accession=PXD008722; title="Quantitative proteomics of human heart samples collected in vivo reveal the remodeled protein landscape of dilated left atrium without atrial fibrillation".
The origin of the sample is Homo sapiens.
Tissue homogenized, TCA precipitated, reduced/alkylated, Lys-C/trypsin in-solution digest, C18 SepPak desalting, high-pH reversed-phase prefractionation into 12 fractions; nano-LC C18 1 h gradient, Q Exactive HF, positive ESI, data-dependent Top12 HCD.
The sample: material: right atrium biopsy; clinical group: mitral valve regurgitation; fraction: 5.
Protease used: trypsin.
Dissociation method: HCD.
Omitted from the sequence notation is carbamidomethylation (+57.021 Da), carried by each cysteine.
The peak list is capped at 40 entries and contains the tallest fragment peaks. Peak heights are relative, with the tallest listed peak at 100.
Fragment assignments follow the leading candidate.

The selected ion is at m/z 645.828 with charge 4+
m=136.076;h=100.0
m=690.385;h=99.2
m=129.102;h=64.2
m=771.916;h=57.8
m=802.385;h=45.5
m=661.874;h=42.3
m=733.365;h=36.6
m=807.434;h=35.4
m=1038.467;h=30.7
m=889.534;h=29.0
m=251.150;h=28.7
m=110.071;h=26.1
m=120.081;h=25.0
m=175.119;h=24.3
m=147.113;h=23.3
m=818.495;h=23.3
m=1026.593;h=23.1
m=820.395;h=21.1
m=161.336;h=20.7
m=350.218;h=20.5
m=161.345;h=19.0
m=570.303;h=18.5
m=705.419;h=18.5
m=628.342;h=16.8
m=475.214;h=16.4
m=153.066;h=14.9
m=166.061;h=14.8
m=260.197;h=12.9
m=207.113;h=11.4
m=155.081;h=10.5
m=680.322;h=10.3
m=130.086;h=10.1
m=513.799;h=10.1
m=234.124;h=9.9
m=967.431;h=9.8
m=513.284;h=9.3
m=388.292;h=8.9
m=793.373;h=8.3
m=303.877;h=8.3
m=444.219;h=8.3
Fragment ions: 147.113 is y1, 260.197 is y2, 388.292 is y3, 705.419 is y6, 818.495 is y7, 889.534 is y8, 1026.593 is y9, 513.799 is y9++, 661.874 is y12++, 690.385 is y13++, 771.916 is y14++, 807.434 is y15++, 251.150 is b2, 350.218 is b3, 513.284 is b4, 570.303 is b5, 733.365 is b6, 820.395 is b7, 967.431 is b8, 1038.467 is b9, 129.102 is y1-H2O, 130.086 is y1-NH3, 802.385 is b7-H2O, 475.214 is b8-H2O++, 155.081 is int GP, 110.071 is immonium H, 136.076 is immonium Y
Shortlist:
- IHVYGYSM(+15.99)AYGPAQHAISTEKIK | 0.99
Mods: oxidation on M8; Calculated monoisotopic mass: 2579.2842 Da; Protein match: 14 kDa phosphohistidine phosphatase (PHPT1, Q9NRX4); Observed mass: 2579.283 Da; Order taken from the database: I1-H2, P12-Q14, S18-E20